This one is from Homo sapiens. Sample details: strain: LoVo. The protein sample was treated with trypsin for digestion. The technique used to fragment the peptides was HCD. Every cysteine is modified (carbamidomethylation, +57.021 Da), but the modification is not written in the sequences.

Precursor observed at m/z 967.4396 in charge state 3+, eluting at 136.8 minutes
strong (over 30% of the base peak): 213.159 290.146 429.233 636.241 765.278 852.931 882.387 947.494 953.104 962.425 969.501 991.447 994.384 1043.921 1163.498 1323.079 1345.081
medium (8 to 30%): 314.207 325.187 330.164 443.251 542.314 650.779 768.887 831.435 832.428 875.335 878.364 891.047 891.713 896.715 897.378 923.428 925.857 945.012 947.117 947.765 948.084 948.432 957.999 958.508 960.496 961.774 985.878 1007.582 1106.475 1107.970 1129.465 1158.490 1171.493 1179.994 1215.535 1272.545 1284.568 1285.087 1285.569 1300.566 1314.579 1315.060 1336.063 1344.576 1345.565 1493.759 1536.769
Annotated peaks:
y2+: 290.146
y5+: 636.241
y6+: 765.278
y7+: 878.364
y8+: 991.447
y9+: 1106.475
y10+: 1163.498
y11+: 1300.566
y11++: 650.779
y14++: 875.335
y15++: 925.857
y16++: 994.384
y17++: 1043.921
y18++: 1129.465
y19++: 1179.994
y22++: 1344.576
y22+++: 896.715
b2+: 213.159
b3+: 314.207
b4+: 429.233
b5+: 542.314
y16-NH3++: 985.878
y22-NH3++: 1336.063
int(TDL): 330.164
y22++ iso1: 1345.081
Match: LVTDLTK(+43.01)VHTECCHGDLLECADDR
Probability: 98%
Also possible: none
PTMs: carbamylation on K7; Molecular formula: C117H190N36O44S3; Share of listed intensity explained: 48%; Backbone bonds with an ion: 17 of 23; Residues the ladder does not order: L1-V2, E11-C13, C20-D22, D23-R24